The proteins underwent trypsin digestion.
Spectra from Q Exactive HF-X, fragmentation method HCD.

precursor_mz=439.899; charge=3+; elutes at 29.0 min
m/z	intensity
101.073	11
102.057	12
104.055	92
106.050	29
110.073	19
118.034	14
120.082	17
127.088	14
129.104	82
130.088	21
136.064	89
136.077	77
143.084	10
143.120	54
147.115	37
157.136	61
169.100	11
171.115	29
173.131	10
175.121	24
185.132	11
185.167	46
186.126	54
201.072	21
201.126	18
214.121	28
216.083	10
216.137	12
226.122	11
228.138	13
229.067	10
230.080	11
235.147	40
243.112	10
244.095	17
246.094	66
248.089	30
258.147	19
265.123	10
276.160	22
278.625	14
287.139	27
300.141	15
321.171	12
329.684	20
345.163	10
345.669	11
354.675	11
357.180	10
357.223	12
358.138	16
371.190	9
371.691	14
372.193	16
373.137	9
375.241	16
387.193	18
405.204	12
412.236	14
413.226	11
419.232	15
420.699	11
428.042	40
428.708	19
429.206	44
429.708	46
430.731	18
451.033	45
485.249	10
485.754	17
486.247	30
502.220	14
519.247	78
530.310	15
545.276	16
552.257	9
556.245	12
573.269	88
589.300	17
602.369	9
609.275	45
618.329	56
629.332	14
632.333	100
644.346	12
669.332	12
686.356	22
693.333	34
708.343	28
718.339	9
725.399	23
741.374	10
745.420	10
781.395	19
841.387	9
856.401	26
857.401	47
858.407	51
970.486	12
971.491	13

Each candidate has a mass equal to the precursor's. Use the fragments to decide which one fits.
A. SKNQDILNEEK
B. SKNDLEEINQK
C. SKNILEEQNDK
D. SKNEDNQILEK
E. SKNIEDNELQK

Chosen: A (SKNQDILNEEK).

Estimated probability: 0.99
Interpreted peaks:
101.073  Q immonium
102.057  E immonium
129.104  y1-H2O
130.088  y1-NH3
147.115  y1
216.137  b2
258.147  y2-H2O
276.160  y2
278.625  b5-NH3^2+
287.139  b5^2+
357.180  internal QDI
358.138  internal NQD
387.193  y3-H2O
405.204  y3
430.731  y7^2+
485.754  y8-H2O^2+
486.247  y8-NH3^2+
502.220  y4-NH3
519.247  y4
545.276  a5
556.245  b5-NH3
573.269  b5
632.333  y5
669.332  b6-NH3
686.356  b6
745.420  y6
971.491  y8-NH3